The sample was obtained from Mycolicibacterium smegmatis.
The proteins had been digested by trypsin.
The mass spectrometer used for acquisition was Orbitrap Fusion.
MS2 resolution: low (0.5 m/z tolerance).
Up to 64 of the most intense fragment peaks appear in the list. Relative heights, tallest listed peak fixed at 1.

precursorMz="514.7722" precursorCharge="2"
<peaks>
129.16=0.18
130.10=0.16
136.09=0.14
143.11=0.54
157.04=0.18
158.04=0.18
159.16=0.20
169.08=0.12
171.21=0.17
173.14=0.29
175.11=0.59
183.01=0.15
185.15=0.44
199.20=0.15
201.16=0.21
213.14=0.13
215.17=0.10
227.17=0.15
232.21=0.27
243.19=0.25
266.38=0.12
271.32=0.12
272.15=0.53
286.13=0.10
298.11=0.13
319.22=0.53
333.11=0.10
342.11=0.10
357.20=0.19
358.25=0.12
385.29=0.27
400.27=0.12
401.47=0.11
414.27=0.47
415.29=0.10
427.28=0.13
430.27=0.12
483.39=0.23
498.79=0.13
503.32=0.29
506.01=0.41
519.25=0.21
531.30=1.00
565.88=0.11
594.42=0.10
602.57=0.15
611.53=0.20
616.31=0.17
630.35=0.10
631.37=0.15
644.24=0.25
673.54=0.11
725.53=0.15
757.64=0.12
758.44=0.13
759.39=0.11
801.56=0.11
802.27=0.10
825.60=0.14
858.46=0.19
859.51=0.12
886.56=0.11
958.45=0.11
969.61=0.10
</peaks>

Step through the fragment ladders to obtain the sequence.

Charge 2+ and m/z 514.7722 put the neutral mass of the precursor at 1027.530 Da.

y series, C-terminal end first, starting from the mass of water plus a proton (19.018):
y1 175.11: +156.09 = R
y3 319.22: +144.11 = maybe G + S; order not shown
y5 531.30: +212.08 = maybe D + P, or L/I + V; order not shown
y6 644.24: +112.94 = L/I
y8 886.56: +242.32 = maybe E + L/I, or K/Q + N; order not shown
MH+ - last y ion: 141.98 = maybe A + A

In the b series, reading runs from the N-terminus and begins at a proton (1.007):
b2 143.11: +142.10 = maybe A + A
b3 272.15: +129.04 = E
b4 385.29: +113.14 = L/I

These steps get as far as [142.10 Da]ELL[212.08 Da][144.11 Da]R, leaving the gaps open. Each L may be isoleucine.

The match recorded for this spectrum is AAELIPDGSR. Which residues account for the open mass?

142.10 = AA (calculated 142.074)
212.08 = PD (calculated 212.080)
144.11 = GS (calculated 144.053)
Its calculated mass is 1027.530 Da, and the precursor gives 1027.530.

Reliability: 0.99
Peak labels:
| m/z | ion |
|---|---|
| 175.11 | y(1) +R |
| 319.22 | y(3) +GS |
| 531.30 | y(5) +PD |
| 266.38 | y(5)++ |
| 644.24 | y(6) +I |
| 886.56 | y(8) +EL |
| 143.11 | b(2) +AA |
| 272.15 | b(3) +E |
| 385.29 | b(4) +L |
| 357.20 | a(4) |
| 506.01 | parent-H2O++ |